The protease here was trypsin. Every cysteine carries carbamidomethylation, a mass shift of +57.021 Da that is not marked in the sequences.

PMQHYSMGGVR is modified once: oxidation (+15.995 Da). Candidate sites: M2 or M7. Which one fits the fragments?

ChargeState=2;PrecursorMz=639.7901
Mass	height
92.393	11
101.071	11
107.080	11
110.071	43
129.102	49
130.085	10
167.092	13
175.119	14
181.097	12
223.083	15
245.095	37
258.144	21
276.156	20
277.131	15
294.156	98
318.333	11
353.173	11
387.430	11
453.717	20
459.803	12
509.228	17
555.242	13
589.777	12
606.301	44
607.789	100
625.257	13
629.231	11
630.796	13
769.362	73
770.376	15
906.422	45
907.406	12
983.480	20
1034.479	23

The evidence from y6 at 606.301, y7 at 769.362 and y8 at 906.422 fits M2 and not M7. With the modification at M2, the peptide reads PM(ox)QHYSMGGVR.

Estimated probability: 98%
Explained peaks: 101.071 = immonium Q, 110.071 = immonium H, 175.119 = y1, 181.097 = b2-CH4SO, 245.095 = b2, 453.717 = y8++, 509.228 = y9-NH3++, 606.301 = y6, 607.789 = precursor-CH4SO++, 769.362 = y7, 906.422 = y8, 1034.479 = y9